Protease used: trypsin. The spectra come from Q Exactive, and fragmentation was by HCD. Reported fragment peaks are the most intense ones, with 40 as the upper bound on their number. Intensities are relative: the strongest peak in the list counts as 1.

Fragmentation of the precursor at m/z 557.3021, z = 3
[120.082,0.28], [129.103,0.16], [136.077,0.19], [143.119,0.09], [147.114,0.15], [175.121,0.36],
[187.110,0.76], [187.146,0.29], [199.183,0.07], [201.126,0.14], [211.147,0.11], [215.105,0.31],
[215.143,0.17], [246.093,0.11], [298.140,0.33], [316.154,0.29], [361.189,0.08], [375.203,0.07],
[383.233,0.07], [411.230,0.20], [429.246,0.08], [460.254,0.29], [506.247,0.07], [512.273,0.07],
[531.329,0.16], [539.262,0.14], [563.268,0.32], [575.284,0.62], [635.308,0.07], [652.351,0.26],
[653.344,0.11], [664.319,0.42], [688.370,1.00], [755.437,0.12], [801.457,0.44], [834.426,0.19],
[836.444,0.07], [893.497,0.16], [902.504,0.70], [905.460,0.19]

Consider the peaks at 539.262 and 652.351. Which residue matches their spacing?
Observed 113.089, residue mass 113.084, matched to leucine or isoleucine (L/I).

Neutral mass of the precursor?
1668.884 Da [(m/z − 1.00728) × 3].

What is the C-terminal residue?
The residue is arginine (R).

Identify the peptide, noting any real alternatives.
* ISHSNIIAGITGMAER - 99%

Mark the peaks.
664.319 = y6; 175.121 = y1; 563.268 = y5; 652.351 = b6; 905.460 = y9; 834.426 = y8; 893.497 = b9; 201.126 = b2; 539.262 = b5; 375.203 = y3; 506.247 = y4

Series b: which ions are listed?
b2, b5, b6 and b9.

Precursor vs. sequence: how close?
Theoretical m/z 557.2945; mass error +13.6 ppm.

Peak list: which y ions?
y1, y3, y4, y5, y6, y8 and y9.

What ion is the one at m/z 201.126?
The ion observed at m/z 201.126 is b2. It represents the first 2 residues (IS), charge 1+.